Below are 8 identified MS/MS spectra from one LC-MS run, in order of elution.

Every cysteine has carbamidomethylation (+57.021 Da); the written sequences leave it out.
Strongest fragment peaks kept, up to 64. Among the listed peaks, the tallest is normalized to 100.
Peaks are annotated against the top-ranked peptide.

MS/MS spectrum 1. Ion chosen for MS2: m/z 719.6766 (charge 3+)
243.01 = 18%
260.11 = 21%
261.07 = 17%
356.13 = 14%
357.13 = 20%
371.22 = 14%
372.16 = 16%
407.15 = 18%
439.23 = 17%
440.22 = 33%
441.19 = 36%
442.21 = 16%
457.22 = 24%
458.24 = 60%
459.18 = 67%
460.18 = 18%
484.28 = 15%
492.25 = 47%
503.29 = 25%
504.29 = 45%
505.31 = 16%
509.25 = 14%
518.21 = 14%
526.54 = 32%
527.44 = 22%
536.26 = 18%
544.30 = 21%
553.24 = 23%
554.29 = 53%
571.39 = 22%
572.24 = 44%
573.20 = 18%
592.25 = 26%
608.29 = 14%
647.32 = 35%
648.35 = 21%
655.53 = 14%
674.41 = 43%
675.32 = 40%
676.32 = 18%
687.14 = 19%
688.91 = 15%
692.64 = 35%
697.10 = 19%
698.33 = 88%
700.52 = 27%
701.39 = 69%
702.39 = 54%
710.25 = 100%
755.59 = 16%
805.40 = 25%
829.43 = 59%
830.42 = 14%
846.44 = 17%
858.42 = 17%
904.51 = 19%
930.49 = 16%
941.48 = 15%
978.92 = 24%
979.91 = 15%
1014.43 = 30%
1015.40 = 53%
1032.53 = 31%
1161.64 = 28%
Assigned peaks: 647.32: y5, 941.48: y7 +FM[Oxidation], 1161.64: y9 +GY, 978.92: y16^2, 1014.43: y17^2 +A, 458.24: b4, 571.39: b5 +L, 858.42: b8 +ASE, 526.54: b10^2 +HG, 608.29: b11^2 +Y, 755.59: b13^2 +FM[Oxidation], 504.29: b13^3, 440.22: b4-H2O, 553.24: b5-H2O or y8^2
Top hit: KAEELASEHGYFM[Oxidation]PQQFK as its M+1 isotope
Chance of being right: 99%
Cleavages seen: 9 of 17
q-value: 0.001

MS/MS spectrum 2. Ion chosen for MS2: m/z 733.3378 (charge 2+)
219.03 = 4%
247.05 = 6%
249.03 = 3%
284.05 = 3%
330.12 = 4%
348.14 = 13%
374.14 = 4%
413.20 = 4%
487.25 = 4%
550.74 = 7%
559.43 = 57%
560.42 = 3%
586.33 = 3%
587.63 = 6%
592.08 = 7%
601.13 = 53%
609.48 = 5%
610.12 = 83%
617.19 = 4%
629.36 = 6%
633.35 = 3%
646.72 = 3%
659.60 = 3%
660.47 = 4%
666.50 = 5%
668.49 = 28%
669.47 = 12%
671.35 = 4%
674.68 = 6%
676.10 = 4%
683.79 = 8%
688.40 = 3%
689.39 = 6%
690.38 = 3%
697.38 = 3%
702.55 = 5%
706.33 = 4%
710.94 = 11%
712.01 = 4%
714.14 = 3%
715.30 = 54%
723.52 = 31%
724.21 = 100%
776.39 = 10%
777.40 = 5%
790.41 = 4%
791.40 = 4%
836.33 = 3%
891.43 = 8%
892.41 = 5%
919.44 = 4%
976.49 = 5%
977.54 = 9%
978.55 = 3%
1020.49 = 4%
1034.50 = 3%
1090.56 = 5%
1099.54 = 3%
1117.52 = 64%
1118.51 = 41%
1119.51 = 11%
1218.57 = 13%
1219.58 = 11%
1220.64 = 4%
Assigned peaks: 413.20: y3 +EHK, 629.36: y5 +TD, 776.39: y6 +F, 891.43: y7 +D, 1020.49: y8 +E, 1117.52: y9 +P, 559.43: y9^2, 1218.57: y10 +T, 610.12: y10^2, 683.79: y11^2 +F, 247.05: b2 +VF, 348.14: b3 +T, 689.39: b6 +PED, 836.33: b7 +F, 1099.54: y9-H2O, 330.12: b3-H2O, 671.35: b6-H2O, 919.44: b8-H2O, 1034.50: b9-H2O, 724.21: precursor-H2O^2, 690.38: b6 iso1, 777.40: y6 iso1, 892.41: y7 iso1, 1118.51: y9 iso1, 1219.58: y10 iso1
Top hit: VFTPEDFTDEHK as its M+1 isotope
Chance of being right: 99%
Cleavages seen: 8 of 11
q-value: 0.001

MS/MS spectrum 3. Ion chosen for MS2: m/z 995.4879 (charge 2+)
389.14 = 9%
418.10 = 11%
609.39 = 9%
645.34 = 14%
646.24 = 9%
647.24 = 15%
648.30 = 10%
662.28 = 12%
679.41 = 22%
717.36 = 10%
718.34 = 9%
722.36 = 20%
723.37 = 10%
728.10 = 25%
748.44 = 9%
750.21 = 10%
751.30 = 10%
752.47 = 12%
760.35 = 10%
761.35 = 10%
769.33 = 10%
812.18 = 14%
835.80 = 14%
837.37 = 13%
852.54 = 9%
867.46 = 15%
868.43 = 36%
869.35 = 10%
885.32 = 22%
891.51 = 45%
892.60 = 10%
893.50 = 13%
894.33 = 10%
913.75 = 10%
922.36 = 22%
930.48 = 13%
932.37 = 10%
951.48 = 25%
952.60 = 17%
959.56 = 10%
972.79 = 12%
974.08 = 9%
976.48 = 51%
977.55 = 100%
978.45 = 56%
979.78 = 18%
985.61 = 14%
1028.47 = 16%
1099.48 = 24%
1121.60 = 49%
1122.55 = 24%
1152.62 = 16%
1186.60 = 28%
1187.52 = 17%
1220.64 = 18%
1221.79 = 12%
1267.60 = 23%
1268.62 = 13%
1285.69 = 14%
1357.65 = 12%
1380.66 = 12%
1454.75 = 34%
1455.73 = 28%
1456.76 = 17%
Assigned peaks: 609.39: y5, 722.36: y6 +L, 837.37: y7 +D, 1121.60: y9 +HF, 1220.64: y10 +V, 1357.65: y11 +H, 679.41: y11^2, 1454.75: y12 +P, 728.10: y12^2, 769.33: b7, 868.43: b8 +V, 1152.62: b10 +HF, 1267.60: b11 +D, 1380.66: b12 +L, 977.55: a9, 723.37: y6 iso1, 869.35: b8 iso1, 1122.55: y9 iso1, 1221.79: y10 iso1, 1268.62: b11 iso1, 1455.73: y12 iso1
Top hit: GYVTNPHVHFDLNQYGK as its M+1 isotope
Chance of being right: 99%
Cleavages seen: 7 of 16
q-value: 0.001

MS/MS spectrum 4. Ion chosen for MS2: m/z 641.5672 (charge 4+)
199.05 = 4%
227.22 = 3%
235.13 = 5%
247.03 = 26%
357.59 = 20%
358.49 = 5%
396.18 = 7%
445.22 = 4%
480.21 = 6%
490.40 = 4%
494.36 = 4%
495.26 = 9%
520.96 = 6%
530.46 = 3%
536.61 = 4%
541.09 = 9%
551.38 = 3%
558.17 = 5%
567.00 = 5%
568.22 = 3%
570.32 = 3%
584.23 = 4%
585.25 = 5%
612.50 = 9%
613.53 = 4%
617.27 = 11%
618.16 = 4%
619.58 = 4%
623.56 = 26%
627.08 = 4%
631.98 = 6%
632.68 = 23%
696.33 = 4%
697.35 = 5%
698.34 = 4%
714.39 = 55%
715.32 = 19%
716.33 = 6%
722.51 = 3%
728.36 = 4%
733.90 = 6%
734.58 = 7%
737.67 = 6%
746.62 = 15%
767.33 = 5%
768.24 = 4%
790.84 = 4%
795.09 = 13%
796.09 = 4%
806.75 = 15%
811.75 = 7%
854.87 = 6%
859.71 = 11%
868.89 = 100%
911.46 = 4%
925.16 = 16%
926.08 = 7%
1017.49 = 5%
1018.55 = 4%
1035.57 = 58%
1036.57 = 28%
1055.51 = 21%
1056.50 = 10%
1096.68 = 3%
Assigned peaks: 480.21: y4, 714.39: y6 +PH, 357.59: y6^2, 612.50: y16^3, 558.17: b5, 728.36: b7 +GI, 1096.68: b11, 746.62: b14^2 +HEE, 795.09: b15^2 +P, 868.89: b16^2 +F, 925.16: b17^2 +I, 696.33: y6-H2O, 697.35: y6-NH3, 859.71: b16-H2O^2, 235.13: a2, 617.27: y5 or b12^2, 715.32: y6 iso1
Top hit: DFTGHGIGPTIHEEPFIPHFGEK as its M+1 isotope
Chance of being right: 99%
Cleavages seen: 8 of 22
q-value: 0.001

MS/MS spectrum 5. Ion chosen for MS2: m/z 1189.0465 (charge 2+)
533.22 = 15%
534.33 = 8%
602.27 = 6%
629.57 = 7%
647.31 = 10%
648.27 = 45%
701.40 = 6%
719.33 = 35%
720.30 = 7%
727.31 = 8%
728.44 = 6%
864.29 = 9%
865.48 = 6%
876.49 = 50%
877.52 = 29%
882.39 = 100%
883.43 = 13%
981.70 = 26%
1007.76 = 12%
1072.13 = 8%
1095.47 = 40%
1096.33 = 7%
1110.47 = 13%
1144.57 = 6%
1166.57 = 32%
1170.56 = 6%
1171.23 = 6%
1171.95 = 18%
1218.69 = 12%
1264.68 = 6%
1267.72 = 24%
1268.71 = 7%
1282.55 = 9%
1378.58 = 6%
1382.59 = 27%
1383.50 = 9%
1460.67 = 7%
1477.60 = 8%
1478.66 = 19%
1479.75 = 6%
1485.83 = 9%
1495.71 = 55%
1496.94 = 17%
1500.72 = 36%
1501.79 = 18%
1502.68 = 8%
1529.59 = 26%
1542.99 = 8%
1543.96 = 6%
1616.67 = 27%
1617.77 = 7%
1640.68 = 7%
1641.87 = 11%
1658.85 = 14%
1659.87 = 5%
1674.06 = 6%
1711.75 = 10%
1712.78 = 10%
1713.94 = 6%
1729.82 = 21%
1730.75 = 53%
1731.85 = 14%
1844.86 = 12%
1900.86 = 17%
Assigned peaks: 533.22: y5, 648.27: y6 +N[Deamidated], 719.33: y7 +A, 882.39: y8 +Y, 1095.47: y10 +NV, 1166.57: y11 +A, 1267.72: y12 +T, 1382.59: y13 +D, 1529.59: y14 +F, 1616.67: y15 +S, 1730.75: y16 +N, 1900.86: y18 +GI, 1007.76: y19^2 +L, 1072.13: y20^2 +E, 647.31: b6, 1110.47: b10, 1282.55: b12 +TA, 1495.71: b14 +NV, 1658.85: b15 +Y, 1729.82: b16 +A, 1844.86: b17 +N[Deamidated], 701.40: y7-H2O, 864.29: y8-H2O, 1144.57: y21-H2O^2, 1264.68: b12-H2O, 1378.58: b13-H2O, 1478.66: b14-NH3, 1640.68: b15-H2O, 1711.75: b16-H2O, 720.30: y7 iso1, 865.48: y8-H2O iso1, 883.43: y8 iso1, 1096.33: y10 iso1, 1268.71: y12 iso1, 1383.50: y13 iso1, 1479.75: b14-NH3 iso1, 1617.77: y15 iso1, 1659.87: b15 iso1, 1731.85: y16 iso1
Top hit: AYELGINSFDTANVYAN[Deamidated]GEAEK
Chance of being right: 98%
Cleavages seen: 14 of 21
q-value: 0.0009

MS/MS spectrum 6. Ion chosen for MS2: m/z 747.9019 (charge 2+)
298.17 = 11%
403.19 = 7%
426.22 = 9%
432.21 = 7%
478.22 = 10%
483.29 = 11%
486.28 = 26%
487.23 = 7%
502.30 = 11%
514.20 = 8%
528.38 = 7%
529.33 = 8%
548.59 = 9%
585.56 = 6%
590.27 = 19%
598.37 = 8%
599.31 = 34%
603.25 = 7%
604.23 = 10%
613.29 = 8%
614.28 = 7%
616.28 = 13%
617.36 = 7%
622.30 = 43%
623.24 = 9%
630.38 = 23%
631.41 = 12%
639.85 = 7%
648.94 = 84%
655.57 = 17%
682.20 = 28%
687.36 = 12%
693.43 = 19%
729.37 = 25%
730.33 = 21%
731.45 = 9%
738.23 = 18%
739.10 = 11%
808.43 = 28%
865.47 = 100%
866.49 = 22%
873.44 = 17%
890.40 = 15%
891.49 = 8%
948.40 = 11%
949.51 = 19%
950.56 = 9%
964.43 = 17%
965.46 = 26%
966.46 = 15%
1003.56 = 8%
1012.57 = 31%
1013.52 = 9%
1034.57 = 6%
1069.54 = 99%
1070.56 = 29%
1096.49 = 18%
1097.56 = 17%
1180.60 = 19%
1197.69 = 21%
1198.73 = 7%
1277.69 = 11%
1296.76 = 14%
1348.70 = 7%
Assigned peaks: 478.22: y4, 622.30: y6 +GS, 693.43: y7 +A, 808.43: y8 +N[Deamidated], 865.47: y9 +G, 1012.57: y10 +F, 1069.54: y11 +G, 1197.69: y12 +Q, 599.31: y12^2, 1296.76: y13 +V, 648.94: y13^2, 298.17: b3 +VVV, 426.22: b4 +Q, 483.29: b5 +G, 630.38: b6 +F, 687.36: b7 +G, 873.44: b9 +N[Deamidated]A, 1277.69: b13, 1348.70: b14 +A, 1180.60: y12-NH3, 639.85: y13-H2O^2, 613.29: b6-NH3, 623.24: y6 iso1, 631.41: b6 iso1, 866.49: y9 iso1, 1013.52: y10 iso1, 1070.56: y11 iso1, 1198.73: y12 iso1
Top hit: VVVQGFGN[Deamidated]AGSFLAK
Chance of being right: 99%
Cleavages seen: 11 of 14
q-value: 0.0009

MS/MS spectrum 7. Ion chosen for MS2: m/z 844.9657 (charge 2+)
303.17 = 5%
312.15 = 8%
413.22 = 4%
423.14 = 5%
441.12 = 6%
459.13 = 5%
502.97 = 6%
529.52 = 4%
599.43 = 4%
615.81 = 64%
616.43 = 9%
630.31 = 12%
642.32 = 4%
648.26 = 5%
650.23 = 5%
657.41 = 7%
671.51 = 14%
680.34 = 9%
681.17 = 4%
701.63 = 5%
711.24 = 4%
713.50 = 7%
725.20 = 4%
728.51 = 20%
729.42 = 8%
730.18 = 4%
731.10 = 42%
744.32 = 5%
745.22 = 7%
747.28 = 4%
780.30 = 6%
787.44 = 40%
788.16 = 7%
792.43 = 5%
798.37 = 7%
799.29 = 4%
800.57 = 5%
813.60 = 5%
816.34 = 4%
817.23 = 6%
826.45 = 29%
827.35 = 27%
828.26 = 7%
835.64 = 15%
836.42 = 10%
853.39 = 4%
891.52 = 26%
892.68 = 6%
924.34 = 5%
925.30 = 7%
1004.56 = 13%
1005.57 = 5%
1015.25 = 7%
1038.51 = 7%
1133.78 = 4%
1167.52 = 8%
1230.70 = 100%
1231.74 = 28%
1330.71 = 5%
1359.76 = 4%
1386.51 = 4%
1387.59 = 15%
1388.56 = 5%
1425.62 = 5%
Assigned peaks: 303.17: y2 +KR, 657.41: y5 +QLI, 728.51: y6 +A, 891.52: y7 +Y, 1004.56: y8 +L, 502.97: y8^2, 1133.78: y9 +E, 1230.70: y10 +P, 615.81: y10^2, 1359.76: y11 +E, 680.34: y11^2, 731.10: y12^2 +T, 787.44: y13^2 +L, 459.13: b4, 798.37: b7 +PEL, 671.51: y11-H2O^2, 312.15: b3-H2O, 441.12: b4-H2O, 780.30: b7-H2O, 729.42: y6 iso1, 799.29: b7 iso1, 892.68: y7 iso1, 1005.57: y8 iso1, 1231.74: y10 iso1
Top hit: N[Deamidated]LTEPELYAQLIKR
Chance of being right: 98%
Cleavages seen: 10 of 13
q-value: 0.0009

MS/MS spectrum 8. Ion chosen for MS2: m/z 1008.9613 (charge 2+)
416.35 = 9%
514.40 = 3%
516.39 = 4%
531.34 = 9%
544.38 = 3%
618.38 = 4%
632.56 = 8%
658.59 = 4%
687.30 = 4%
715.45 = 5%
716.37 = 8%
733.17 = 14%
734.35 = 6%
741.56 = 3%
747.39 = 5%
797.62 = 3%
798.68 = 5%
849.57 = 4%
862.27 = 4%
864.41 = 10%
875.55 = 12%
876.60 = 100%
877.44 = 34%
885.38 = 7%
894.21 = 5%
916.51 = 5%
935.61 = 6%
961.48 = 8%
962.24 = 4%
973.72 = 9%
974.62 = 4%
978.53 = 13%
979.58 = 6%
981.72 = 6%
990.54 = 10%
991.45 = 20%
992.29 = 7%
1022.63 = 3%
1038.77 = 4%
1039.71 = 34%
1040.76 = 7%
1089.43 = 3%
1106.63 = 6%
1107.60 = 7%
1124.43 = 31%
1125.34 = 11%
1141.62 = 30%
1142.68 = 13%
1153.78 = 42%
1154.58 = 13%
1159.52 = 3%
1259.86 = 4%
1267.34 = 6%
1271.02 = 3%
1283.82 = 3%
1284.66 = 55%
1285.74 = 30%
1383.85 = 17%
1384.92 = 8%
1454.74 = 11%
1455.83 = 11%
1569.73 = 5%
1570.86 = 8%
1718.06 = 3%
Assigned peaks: 416.35: y4, 531.34: y5 +N[Deamidated], 632.56: y6 +T, 876.60: y8 +PF, 1039.71: y9 +Y, 1153.78: y10 +N, 1284.66: y11 +M, 1383.85: y12 +V, 1454.74: y13 +A, 1569.73: y14 +D, 733.17: b7, 864.41: b8 +M, 978.53: b9 +N, 1141.62: b10 +Y, 514.40: y5-NH3, 1022.63: y9-NH3, 715.45: b7-H2O, 716.37: b7-NH3, 961.48: b9-NH3, 1124.43: b10-NH3, 734.35: b7 iso1, 877.44: y8 iso1, 979.58: b9 iso1, 1040.76: y9 iso1, 1125.34: b10-NH3 iso1, 1142.68: b10 iso1, 1154.58: y10 iso1, 1285.74: y11 iso1, 1384.92: y12 iso1, 1455.83: y13 iso1
Top hit: GDQFDAVMNYPFTN[Deamidated]GALR
Chance of being right: 98%
Cleavages seen: 10 of 17
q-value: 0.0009

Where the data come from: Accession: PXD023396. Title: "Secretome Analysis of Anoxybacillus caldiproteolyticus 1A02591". The sample derives from Thermaerobacillus caldiproteolyticus. Secreted proteases of a thermophilic deep-sea hydrothermal vent bacterium were surveyed to understand its role in organic nitrogen degradation. The strain was grown in casein medium and the culture supernatant proteome was analysed in a single run. Digestion protease: trypsin. Spectra from LTQ Orbitrap Elite, fragmentation method CID. Fragment tolerance: 0.5 m/z.